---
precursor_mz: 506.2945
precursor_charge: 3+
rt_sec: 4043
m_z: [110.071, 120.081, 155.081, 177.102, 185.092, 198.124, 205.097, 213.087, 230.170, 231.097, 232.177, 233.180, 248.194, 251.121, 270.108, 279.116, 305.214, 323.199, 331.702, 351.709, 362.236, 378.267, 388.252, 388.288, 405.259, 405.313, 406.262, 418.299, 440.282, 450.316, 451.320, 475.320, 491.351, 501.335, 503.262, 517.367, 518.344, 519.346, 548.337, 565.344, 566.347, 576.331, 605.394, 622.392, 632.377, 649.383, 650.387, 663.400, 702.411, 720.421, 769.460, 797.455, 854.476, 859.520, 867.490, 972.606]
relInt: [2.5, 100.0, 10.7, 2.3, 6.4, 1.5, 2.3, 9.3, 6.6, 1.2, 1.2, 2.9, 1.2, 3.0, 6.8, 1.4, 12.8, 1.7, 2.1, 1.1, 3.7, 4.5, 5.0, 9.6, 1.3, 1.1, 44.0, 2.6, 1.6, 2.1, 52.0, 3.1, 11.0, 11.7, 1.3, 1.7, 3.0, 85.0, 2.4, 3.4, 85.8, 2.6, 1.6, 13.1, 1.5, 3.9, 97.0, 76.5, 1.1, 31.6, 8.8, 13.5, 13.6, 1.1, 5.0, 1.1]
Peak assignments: 451.320: y1, 566.347: y2, 663.400: y3, 720.421: y4, 867.490: y5, 406.262: b1, 519.346: b2, 650.387: b3, 797.455: b4, 854.476: b5, 548.337: y2-H2O, 323.199: y3-H2O^2, 702.411: y4-H2O, 351.709: y4-H2O^2, 501.335: b2-H2O, 632.377: b3-H2O, 378.267: a1, 491.351: a2, 622.392: a3, 769.460: a4, 155.081: int GP, 177.102: int FG-CO, 185.092: int PD-CO, 205.097: int FG, 213.087: int PD, 251.121: int MF-CO, 270.108: int GPD, 279.116: int MF, 120.081: immonium F, 305.214: whole tag
Peptide: [TMTpro]-TIMFGPDK[TMTpro] (prob. 99%)
Mods: a TMTpro tag on the N-terminus and a TMTpro tag on K8; Elemental formula: C57[13C]14H115N11[15N]4O18S; Error: +0.0 ppm; Matched intensity: 91%; Termini: one end was not made by the enzyme; Stretches of unproven order: none

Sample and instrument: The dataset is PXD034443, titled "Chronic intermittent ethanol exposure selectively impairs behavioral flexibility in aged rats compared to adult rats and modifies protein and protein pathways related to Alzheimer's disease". organism=Rattus norvegicus. The sample: material: hippocampus; time: young adult (8 weeks old at start); tmt mix: ethanol gavage and water gavage rats; fraction: 13. Digestion protease: trypsin. Tandem mass spectra were obtained on Q Exactive HF.